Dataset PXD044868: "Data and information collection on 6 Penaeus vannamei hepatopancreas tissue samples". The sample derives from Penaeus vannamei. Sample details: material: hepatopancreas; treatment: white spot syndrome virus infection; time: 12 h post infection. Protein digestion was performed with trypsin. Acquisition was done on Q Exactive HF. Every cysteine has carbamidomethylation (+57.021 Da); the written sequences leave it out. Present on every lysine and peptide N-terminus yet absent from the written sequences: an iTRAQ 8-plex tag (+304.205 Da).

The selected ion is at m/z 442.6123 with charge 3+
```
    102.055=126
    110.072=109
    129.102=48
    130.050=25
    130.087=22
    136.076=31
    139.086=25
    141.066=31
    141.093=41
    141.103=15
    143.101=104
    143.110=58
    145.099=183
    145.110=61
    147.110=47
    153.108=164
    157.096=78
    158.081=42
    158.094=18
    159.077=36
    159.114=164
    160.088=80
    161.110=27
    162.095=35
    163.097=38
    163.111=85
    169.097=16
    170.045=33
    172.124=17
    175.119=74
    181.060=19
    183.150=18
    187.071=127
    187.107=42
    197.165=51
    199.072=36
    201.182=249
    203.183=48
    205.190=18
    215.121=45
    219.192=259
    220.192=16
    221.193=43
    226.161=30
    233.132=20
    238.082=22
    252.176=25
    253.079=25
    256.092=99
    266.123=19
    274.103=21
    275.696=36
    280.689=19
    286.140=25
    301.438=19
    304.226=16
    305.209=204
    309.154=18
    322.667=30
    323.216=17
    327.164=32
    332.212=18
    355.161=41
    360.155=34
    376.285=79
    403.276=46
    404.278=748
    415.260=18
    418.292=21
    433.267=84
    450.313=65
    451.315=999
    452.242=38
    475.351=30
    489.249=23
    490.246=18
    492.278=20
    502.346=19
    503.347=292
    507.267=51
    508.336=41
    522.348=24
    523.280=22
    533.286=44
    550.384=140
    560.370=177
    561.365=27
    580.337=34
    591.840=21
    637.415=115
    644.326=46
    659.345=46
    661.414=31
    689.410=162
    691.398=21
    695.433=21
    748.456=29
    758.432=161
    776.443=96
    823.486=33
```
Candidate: VVGESVK [98%]
PTMs: only the fixed ones; Mass error: -1.9 ppm; Matched intensity: 56%; Bonds covered: 6 of 6; Source protein: Spermatogonial stem-cell renewal factor (C7M84_019389, A0A3R7P724); Location: 788-794; Organism: Penaeus vannamei; Observed mass: 1324.815 Da; Order not fixed by the main ion series: none
Explained peaks:
102.06  imm(E)
129.10  int(VG-CO)
157.10  int(VG)
159.08  int(GE-CO)
159.11  int(SV-CO)
169.10  int(SV-H2O)
187.07  int(GE)
187.11  int(SV)
226.16  y1++
256.09  int(GES-H2O)
274.10  int(GES)
275.70  y2++
286.14  int(VGE)
305.21  intact tag
376.29  a1
404.28  b1
451.32  y1
475.35  a2
503.35  b2
550.38  y2
560.37  b3
637.42  y3
661.41  a4
689.41  b4
758.43  b5-H2O
776.44  b5
823.49  y5